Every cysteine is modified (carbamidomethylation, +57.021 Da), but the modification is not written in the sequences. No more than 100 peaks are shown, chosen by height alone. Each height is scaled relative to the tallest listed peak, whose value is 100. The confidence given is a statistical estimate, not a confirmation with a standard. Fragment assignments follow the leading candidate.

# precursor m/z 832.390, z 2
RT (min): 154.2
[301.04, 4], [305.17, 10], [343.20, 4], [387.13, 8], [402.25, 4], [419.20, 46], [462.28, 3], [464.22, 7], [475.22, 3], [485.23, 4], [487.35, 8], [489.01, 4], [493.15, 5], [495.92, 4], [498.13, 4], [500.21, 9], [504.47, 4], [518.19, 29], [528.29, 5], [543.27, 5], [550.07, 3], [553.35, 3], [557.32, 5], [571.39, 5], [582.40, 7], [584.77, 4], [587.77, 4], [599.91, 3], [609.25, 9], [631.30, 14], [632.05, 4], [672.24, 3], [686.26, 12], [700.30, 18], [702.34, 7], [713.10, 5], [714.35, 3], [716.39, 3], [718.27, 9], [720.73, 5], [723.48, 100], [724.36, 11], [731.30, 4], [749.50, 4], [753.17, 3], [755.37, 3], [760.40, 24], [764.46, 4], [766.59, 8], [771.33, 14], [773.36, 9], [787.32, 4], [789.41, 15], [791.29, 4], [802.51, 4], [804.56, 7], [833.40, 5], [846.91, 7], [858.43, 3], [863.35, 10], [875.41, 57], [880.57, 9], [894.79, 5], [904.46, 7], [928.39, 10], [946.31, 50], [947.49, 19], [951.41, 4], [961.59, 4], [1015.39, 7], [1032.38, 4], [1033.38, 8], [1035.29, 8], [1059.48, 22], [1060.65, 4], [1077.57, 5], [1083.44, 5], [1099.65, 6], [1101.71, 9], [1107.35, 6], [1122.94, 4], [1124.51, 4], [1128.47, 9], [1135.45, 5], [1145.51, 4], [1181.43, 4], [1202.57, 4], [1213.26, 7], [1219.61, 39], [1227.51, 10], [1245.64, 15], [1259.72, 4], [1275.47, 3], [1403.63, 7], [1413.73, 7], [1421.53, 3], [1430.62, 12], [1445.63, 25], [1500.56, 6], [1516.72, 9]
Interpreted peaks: 305.17 [y3], 419.20 [y4], 518.19 [y5], 631.30 [y6], 760.40 [y7], 875.41 [y8], 946.31 [y9], 1059.48 [y10], 1219.61 [y11], 1445.63 [y13], 723.48 [y13++], 718.27 [b6], 904.46 [b8], 1033.38 [b9], 1245.64 [b11], 1430.62 [b13], 402.25 [y4-NH3], 500.21 [y5-H2O], 858.43 [y8-NH3], 928.39 [y9-H2O], 1202.57 [y11-NH3], 700.30 [b6-H2O], 771.33 [b7-H2O], 1015.39 [b9-H2O], 1128.47 [b10-H2O], 1227.51 [b11-H2O], 1500.56 [b14-NH3], 947.49 [y9 isotope], 1060.65 [y10 isotope]
First choice: SMPECLADEIVNASK
Certainty: 99%
PTMs: only the fixed ones
Bonds covered: 11 of 14
Precursor neutral mass: 1662.765 Da
Order not shown by the fragments: S1-M2, P3-E4, S14-K15

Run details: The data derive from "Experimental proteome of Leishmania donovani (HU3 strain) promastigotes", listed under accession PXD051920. The biological material was derived from Leishmania donovani. Deep proteome profiling of Leishmania donovani HU3 promastigotes used for proteogenomic re-annotation of the genome, including new protein-coding genes, N-terminal extensions and post-translational modifications. A single cultured sample was digested by different procedures (S-Trap or in-gel, trypsin or chymotrypsin) and analysed by LC-MS/MS; there are no experimental groups. Experimental condition: strain: HU3; material: promastigote cells; time: mid-logarithmic growth phase; medium: RPMI with 10% fetal bovine serum and hemin. Proteins were cut into peptides with trypsin. Instrument = LTQ Orbitrap Velos. Fragments were measured at unit resolution, so match them within 0.5 m/z.